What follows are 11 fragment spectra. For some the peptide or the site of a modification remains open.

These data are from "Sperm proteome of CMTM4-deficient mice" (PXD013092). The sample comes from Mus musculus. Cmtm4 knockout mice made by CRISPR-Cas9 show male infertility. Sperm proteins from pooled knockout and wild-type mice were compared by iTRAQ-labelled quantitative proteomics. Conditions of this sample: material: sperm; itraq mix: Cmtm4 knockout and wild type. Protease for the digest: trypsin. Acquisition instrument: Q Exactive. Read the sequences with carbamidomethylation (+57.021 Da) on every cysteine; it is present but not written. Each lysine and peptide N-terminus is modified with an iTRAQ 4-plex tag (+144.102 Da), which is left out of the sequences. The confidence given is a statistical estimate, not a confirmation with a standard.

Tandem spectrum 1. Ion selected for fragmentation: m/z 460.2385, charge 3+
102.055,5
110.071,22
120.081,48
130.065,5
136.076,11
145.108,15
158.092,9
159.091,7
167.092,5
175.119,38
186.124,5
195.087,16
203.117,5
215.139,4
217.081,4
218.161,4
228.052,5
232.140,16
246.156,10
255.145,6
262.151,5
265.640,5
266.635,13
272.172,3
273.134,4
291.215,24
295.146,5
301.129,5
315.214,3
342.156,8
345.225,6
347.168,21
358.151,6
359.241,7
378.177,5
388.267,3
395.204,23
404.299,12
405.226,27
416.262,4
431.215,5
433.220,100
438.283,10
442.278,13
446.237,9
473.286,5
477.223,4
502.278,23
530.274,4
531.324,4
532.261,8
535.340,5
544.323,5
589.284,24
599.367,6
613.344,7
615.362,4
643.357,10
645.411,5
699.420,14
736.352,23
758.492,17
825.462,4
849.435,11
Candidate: no peptide assigned
Measured neutral mass: 1377.694 Da

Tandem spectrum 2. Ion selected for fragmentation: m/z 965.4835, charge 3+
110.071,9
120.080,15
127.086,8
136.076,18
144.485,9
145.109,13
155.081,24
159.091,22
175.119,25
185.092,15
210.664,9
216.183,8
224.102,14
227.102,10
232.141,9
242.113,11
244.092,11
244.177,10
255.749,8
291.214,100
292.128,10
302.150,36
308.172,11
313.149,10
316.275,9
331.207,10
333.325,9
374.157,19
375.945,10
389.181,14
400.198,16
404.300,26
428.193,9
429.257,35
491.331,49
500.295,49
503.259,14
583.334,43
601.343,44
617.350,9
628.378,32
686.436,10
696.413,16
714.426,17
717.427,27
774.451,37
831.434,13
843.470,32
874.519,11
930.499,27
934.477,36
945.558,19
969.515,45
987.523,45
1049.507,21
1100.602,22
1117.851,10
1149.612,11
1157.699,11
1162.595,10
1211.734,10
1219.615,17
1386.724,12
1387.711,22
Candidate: none found
Measured neutral mass: 2893.429 Da

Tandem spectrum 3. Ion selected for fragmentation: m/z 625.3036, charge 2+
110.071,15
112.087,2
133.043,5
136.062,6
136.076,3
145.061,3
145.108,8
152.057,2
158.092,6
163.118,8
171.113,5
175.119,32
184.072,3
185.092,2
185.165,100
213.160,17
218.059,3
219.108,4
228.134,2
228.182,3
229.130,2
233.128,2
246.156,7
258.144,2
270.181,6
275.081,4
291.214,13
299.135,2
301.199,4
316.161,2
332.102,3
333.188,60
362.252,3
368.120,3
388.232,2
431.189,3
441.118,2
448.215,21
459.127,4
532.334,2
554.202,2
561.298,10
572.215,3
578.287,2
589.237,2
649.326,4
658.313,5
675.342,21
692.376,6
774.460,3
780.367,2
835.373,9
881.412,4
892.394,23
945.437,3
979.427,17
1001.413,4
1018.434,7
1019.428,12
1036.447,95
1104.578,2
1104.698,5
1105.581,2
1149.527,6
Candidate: no reliable match
Measured neutral mass: 1248.593 Da

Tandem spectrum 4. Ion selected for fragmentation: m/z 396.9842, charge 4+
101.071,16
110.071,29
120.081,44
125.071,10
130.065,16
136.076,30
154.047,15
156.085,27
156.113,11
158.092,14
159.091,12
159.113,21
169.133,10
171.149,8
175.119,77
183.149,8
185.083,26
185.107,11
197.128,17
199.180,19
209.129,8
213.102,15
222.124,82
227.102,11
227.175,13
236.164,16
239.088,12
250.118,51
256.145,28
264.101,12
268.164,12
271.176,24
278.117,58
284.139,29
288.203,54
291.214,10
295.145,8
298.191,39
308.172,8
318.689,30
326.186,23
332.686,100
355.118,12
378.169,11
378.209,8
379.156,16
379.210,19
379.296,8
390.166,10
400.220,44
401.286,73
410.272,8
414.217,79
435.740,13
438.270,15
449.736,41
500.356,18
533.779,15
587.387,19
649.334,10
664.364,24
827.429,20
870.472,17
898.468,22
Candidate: no confident match
Measured neutral mass: 1583.908 Da

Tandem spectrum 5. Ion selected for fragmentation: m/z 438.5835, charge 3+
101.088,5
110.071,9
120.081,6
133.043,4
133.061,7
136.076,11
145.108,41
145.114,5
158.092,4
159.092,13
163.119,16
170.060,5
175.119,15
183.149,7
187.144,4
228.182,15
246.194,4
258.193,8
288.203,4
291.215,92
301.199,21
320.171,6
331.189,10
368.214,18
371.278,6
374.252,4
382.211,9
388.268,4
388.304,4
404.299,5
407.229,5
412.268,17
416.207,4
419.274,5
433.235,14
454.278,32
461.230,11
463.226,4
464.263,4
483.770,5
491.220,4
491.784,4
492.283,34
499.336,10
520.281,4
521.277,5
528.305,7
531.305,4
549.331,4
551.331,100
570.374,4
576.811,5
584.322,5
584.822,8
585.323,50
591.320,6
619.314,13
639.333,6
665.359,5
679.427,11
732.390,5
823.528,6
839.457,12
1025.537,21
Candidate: no confident match
Measured neutral mass: 1312.729 Da

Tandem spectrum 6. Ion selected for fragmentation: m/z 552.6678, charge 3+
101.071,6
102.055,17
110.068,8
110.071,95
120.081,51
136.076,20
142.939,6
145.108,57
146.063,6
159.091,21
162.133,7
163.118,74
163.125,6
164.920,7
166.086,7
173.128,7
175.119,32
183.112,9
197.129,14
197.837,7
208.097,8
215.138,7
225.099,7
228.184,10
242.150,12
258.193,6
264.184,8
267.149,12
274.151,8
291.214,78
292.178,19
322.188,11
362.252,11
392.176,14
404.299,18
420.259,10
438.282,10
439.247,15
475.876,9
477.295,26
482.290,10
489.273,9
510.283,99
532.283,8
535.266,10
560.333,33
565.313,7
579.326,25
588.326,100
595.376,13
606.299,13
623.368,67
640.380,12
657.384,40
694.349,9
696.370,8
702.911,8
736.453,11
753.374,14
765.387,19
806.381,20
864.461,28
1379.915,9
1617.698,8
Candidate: unassigned
Measured neutral mass: 1654.982 Da

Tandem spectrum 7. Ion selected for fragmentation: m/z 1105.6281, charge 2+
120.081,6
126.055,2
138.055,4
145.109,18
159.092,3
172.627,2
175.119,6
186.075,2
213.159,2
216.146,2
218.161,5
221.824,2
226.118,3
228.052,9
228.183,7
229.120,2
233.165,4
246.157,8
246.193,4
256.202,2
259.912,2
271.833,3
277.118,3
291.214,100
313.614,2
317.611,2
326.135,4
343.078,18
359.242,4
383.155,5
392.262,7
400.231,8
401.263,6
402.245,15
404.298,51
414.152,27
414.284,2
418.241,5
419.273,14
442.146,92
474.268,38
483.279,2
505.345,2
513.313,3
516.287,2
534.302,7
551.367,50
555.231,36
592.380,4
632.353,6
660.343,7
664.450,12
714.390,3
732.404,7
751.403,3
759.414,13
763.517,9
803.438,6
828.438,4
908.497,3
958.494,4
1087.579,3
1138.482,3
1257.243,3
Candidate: ATTLSNAVSSLASTGLSLTK 80%; else other 20%
Measured neutral mass: 2209.242 Da
Ions assigned:
| m/z | ion |
|---|---|
| 291.214 | y1+ |
| 392.262 | y2+ |
| 505.345 | y3+ |
| 592.380 | y4+ |
| 216.146 | b1+ |
| 418.241 | b3+ |
| 732.404 | b6+ |
| 803.438 | b7+ |
| 400.231 | b3-H2O+ |
| 513.313 | b4-H2O+ |
| 714.390 | b6-H2O+ |
| 145.109 | whole tag |

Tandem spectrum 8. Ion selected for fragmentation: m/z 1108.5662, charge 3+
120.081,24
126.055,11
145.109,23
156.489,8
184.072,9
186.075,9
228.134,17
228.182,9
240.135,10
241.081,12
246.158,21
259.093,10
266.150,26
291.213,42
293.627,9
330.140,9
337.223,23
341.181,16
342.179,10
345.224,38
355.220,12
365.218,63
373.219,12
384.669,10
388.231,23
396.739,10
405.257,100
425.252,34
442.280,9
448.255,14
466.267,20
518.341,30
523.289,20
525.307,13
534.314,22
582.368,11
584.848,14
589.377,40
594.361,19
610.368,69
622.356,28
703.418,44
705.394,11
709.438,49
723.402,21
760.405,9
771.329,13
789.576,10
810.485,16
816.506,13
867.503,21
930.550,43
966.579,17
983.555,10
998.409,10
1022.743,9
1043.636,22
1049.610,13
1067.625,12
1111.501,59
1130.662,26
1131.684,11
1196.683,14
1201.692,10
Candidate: none found
Measured neutral mass: 3322.677 Da

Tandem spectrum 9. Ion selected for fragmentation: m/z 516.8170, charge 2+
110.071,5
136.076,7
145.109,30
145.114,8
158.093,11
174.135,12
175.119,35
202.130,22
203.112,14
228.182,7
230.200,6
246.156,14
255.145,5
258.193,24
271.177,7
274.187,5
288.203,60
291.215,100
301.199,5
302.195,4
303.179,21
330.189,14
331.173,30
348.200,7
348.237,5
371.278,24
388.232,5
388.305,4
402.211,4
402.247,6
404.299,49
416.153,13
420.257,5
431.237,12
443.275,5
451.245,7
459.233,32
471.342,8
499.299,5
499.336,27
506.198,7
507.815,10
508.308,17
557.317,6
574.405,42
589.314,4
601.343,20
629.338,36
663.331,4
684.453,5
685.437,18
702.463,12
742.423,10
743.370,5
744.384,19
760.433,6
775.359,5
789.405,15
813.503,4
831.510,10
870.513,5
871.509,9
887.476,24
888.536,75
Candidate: GEQGLLK 55%; else other 45%
Measured neutral mass: 1031.619 Da
Ions assigned:
| m/z | ion |
|---|---|
| 291.215 | y1+ |
| 404.299 | y2+ |
| 574.405 | y4+ |
| 702.463 | y5+ |
| 831.510 | y6+ |
| 202.130 | b1+ |
| 331.173 | b2+ |
| 459.233 | b3+ |
| 629.338 | b5+ |
| 742.423 | b6+ |
| 274.187 | y1-NH3+ |
| 685.437 | y5-NH3+ |
| 813.503 | y6-H2O+ |
| 174.135 | a1+ |
| 303.179 | a2+ |
| 431.237 | a3+ |
| 601.343 | a5+ |
| 507.815 | p-H2O++ |
| 508.308 | p-NH3++ |
| 145.109 | whole tag |

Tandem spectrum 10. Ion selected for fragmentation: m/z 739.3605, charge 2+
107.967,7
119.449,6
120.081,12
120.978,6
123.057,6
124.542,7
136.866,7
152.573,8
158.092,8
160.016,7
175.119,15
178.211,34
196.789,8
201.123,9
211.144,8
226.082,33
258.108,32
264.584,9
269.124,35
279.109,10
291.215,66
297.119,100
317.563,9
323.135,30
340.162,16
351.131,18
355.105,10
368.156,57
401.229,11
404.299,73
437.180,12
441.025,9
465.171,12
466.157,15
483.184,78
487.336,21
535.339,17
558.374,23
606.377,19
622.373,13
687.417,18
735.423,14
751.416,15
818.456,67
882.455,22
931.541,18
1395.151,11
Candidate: no reliable match
Measured neutral mass: 1476.706 Da

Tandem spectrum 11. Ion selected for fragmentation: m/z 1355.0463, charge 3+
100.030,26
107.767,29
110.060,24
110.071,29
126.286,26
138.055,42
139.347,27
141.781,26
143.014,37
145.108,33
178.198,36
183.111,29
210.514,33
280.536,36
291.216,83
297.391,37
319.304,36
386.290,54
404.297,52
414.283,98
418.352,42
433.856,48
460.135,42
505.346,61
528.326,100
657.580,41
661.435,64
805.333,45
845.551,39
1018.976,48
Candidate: no peptide assigned
Measured neutral mass: 4062.117 Da